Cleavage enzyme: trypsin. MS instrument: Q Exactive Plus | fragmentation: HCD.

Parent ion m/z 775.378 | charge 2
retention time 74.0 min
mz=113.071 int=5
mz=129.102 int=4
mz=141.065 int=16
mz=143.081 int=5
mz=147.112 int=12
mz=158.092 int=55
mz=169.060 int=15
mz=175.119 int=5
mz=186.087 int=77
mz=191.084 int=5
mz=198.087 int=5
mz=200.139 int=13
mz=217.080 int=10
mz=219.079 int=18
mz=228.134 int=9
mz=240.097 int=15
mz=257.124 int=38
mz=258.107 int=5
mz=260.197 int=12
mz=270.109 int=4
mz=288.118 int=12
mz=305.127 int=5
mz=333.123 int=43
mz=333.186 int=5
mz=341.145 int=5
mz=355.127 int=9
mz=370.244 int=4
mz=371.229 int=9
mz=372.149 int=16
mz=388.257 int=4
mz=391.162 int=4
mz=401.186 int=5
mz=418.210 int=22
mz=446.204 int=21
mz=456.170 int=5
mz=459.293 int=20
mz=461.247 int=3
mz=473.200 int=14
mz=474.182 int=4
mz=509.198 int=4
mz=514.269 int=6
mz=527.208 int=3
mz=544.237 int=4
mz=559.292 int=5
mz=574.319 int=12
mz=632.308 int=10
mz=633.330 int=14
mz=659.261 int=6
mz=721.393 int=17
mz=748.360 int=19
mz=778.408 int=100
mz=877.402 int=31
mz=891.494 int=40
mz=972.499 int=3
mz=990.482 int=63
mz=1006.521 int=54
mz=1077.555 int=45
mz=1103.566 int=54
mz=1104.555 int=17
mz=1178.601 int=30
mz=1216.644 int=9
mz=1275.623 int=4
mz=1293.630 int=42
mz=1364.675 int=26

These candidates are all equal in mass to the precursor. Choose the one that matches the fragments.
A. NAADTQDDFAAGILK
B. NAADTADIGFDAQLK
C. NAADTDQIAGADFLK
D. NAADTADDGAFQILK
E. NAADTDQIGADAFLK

Option B.

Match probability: 0.99
Ions assigned: {"y1-H2O": 129.102, "internal-AA": 143.081, "y1": 147.112, "a2": 158.092, "b2-NH3": 169.060, "b2": 186.087, "internal-DT": 217.080, "b3-NH3": 240.097, "b3": 257.124, "internal-AAD": 258.107, "y2": 260.197, "internal-ADT-H2O": 270.109, "internal-ADT": 288.118, "b4-NH3": 355.127, "y3-H2O": 370.244, "y3-NH3": 371.229, "b4": 372.149, "y3": 388.257, "internal-GFDA": 391.162, "b5-NH3": 456.170, "y4": 459.293, "b5": 473.200, "b6-NH3": 527.208, "b6": 544.237, "y5": 574.319, "b7": 659.261, "y6": 721.393, "y7": 778.408, "y8": 891.494, "y9": 1006.521, "y10": 1077.555, "y11": 1178.601, "y12-H2O": 1275.623, "y12": 1293.630, "y13": 1364.675}